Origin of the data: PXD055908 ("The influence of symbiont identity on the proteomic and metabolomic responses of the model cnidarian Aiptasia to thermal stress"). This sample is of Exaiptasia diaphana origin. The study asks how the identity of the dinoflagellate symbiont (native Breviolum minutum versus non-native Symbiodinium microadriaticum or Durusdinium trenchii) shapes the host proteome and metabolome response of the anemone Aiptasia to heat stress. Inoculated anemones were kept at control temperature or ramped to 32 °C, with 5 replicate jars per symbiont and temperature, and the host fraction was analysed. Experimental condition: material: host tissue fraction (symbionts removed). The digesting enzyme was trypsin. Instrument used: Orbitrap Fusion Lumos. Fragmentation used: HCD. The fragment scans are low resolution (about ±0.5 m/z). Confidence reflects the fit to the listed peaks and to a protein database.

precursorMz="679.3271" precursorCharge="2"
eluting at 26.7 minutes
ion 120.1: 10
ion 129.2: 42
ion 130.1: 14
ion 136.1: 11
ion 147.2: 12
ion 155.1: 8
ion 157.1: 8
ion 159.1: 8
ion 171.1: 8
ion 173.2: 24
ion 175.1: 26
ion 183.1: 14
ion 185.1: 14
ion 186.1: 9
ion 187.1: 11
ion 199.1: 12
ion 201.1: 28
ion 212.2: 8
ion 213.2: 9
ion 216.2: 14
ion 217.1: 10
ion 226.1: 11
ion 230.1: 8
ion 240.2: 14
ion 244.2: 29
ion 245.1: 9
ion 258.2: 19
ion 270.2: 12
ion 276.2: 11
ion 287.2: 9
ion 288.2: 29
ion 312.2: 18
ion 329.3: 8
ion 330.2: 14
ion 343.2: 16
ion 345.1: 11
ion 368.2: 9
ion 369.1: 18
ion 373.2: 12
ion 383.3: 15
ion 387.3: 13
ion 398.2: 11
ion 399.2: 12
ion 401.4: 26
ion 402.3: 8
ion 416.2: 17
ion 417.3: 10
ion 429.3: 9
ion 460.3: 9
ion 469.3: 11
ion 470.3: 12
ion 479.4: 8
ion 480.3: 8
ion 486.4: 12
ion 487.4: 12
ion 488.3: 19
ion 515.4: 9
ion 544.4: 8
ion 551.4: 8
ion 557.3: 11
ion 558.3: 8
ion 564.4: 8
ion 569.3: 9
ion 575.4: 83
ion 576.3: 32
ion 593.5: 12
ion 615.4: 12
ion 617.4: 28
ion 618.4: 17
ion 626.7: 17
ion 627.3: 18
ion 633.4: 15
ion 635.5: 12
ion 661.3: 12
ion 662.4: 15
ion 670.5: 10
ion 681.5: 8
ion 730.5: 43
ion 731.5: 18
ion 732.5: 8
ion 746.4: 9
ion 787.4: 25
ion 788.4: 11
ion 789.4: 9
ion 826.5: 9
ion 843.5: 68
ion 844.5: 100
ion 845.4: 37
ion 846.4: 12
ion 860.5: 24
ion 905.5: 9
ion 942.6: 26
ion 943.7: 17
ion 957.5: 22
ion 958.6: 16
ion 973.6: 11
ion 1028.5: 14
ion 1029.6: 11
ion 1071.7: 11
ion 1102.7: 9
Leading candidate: LSEALGPDPSDEK (99%)
Modifications: none
Formula: C57H92N14O24
Calculated monoisotopic mass: 1356.6409 Da
Share of listed intensity explained: 38%
Bonds covered: 8 of 12
Protein match: Citrate synthase (A0A913X6D9)
Location: 323-335
Organism: Exaiptasia diaphana
Measured neutral mass: 1356.640 Da
Peaks accounted for:
y1-H2O 129.2
y1 147.2
a2 173.2
b2-H2O 183.1
b2 201.1
y2-H2O 258.2
y2 276.2
b3-H2O 312.2
b3 330.2
b4-H2O 383.3
b4 401.4
b4+i 402.3
y4-H2O 460.3
a5 486.4
y5-H2O 557.3
y5 575.4
y5+i 576.3
prec-H2O(2+) 670.5
y7 787.4
y7+i 788.4
y8 844.5
y8+i 845.4
y9 957.5
y9+i 958.6
y10 1028.5
y10+i 1029.6